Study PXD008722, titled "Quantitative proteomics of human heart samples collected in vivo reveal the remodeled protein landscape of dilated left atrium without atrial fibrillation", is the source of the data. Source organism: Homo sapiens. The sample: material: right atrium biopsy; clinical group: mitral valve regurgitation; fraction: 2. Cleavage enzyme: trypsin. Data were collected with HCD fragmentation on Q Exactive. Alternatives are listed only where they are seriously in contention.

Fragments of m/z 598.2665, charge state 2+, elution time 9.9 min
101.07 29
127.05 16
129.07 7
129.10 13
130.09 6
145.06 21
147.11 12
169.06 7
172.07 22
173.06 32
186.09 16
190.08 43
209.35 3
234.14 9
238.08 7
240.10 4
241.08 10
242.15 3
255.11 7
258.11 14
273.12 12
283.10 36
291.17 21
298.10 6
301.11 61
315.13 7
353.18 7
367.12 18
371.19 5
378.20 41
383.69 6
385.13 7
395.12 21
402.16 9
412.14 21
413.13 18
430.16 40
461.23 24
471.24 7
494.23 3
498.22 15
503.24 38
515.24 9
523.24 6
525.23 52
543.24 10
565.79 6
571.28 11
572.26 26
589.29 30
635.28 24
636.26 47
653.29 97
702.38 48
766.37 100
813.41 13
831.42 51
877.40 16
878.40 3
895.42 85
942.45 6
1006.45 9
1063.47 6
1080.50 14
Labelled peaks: 766.37 [y7], 653.29 [y6], 895.42 [y8], 301.11 [b3], 525.23 [y5], 831.42 [y8-CH4SO], 702.38 [y7-CH4SO], 636.26 [y6-NH3], 378.20 [y4], 430.16 [b4], 503.24 [y9-H2O++], 283.10 [b3-H2O], 173.06 [b2], 589.29 [y6-CH4SO], 101.07 [Q immonium], 461.23 [y5-CH4SO], 635.28 [y6-H2O], 145.06 [a2], 412.14 [b4-H2O], 291.17 [y3], 413.13 [b4-NH3], 186.09 [internal GQ], 877.40 [y8-H2O], 258.11 [internal QE], 1080.50 [y10], 129.10 [y1-H2O], 147.11 [y1], 273.12 [a3], 543.24 [b5], 1006.45 [y9-NH3], 234.14 [y2], 402.16 [a4], 515.24 [a5], 353.18 [internal QEI-H2O], 315.13 [internal GQE], 1063.47 [y10-NH3], 130.09 [y1-NH3], 383.69 [y7++], 371.19 [internal QEI], 240.10 [internal QE-H2O], 878.40 [y8-NH3], 242.15 [internal IQ]
Rank 1: N(+0.98)GQEIQM(+15.99)SGSK
Confidence in the match: 0.98
Modifications: deamidation on N1 and oxidation on M7
Molecular formula: C46H78N14O21S
Calculated monoisotopic mass: 1194.5187 Da
Mass error: -0.2 ppm
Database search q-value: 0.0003
Protein match: Myosin-binding protein C, cardiac-type (MYBPC3, Q14896)
Location: 399-409
Residues the ladder does not order: none